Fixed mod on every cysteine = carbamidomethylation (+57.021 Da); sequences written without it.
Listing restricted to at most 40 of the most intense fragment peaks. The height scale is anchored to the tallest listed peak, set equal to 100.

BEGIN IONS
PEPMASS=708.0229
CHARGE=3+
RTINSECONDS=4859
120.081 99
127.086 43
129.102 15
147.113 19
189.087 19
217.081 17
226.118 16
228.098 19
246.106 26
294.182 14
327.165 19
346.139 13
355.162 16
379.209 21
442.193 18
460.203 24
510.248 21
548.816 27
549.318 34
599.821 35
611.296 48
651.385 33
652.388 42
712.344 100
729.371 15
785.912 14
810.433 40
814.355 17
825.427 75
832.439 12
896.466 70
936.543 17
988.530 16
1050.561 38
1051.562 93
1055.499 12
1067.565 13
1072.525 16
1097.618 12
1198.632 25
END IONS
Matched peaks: 379.21 (y3); 510.25 (y4); 611.30 (y5); 712.34 (y6); 825.43 (y7); 896.47 (y8); 1067.57 (y9); 246.11 (b3); 460.20 (b5); 814.36 (b8); 1055.50 (b10); 228.10 (b3-H2O); 327.17 (b4-H2O); 442.19 (b5-H2O); 226.12 (internal PQ); 355.16 (internal PQE); 120.08 (Imm-F)
Proposed sequence: SGTVDPQELQK[Carbamyl]ALTTMGFR [probable]
Elemental formula: C90H148N26O31S | Theoretical neutral mass: 2121.0525 Da | Explained intensity: 50% | Bonds covered: 10 of 18 | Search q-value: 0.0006 | Protein match: Sorcin (SRI, P30626) | Precursor neutral mass: 2121.047 Da

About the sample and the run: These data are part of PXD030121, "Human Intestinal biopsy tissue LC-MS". This sample is of Homo sapiens origin. Conditions of this sample: material: colon biopsy tissue; clinical group: severe ulcerative colitis; treatment: none (no infliximab history). The protein sample was treated with trypsin for digestion. Acquired on Orbitrap Exploris 480 with HCD.